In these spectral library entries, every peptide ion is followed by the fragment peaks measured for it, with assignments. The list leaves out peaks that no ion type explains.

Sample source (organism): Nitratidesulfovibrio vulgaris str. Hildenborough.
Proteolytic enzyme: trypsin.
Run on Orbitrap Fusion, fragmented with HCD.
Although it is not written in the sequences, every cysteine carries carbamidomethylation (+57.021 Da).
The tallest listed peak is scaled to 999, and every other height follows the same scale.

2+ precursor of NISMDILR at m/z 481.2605
734.3901   999 (y6)
717.3704   12 (y6-NH3)
647.3582   96 (y5)
516.3165   90 (y4)
447.1922   23 (int. ISMD)
401.2891   155 (y3)
334.1082   62 (int. SMD)
288.2046   34 (y2)
271.1777   35 (y2-NH3)
229.1193   27 (int. DI)
228.1354   78 (b2)
211.1093   11 (b2-NH3)
201.1243   30 (int. IS)
200.1404   619 (a2)
183.1135   110 (int. IS-H2O)
175.1198   108 (y1)
Assignment confidence: very strong, 99%

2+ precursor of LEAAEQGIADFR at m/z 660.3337
1077.5419   825 (y10)
1006.5040   290 (y9)
935.4647   483 (y8)
806.4172   623 (y7)
678.3594   683 (y6)
508.2561   213 (y4)
322.1885   999 (y2)
314.1725   658 (b3)
243.1349   698 (b2)
215.1398   640 (a2)
Assignment confidence: very strong, 99%

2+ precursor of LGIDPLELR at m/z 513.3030
912.5178   408 (y8)
742.4139   271 (y6)
627.3851   999 (y5)
314.1962   205 (y5++)
288.2040   142 (y2)
175.1195   40 (y1)
171.1135   166 (b2)
Assignment confidence: very strong, 99%

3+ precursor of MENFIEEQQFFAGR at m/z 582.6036
853.4312   97 (y7)
764.3344   71 (b6)
725.3758   567 (y6)
708.3530   115 (y6-NH3)
635.2896   209 (b5)
597.3170   958 (y5)
522.2042   339 (b4)
494.2085   282 (a4)
450.2472   999 (y4)
391.1627   78 (int. ENF)
375.2045   107 (int. NFI)
375.1348   257 (b3)
303.1797   464 (y3)
286.1538   70 (y3-NH3)
262.1190   129 (int. NF)
261.1605   85 (int. FI)
261.0906   267 (b2)
259.0939   90 (int. EE)
234.1249   100 (int. NF-CO)
233.0964   102 (a2)
232.1409   247 (y2)
175.1194   210 (y1)
129.0661   80 (int. AG)
120.0813   716 (immonium F)
102.0553   260 (immonium E)
101.0712   226 (immonium Q)
Assignment confidence: very strong, 99%

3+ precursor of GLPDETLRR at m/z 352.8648
772.3946   108 (y6-NH3)
443.7429   292 (y7++)
427.2779   73 (y3-NH3)
395.2157   421 (y6++)
337.7021   307 (y5++)
328.6964   98 (y5-H2O++)
273.1805   107 (y4++)
175.1198   583 (y1)
171.1134   93 (b2)
143.1186   999 (a2)
112.0873   92 (immonium R-NH3)
Assignment confidence: very strong, 99%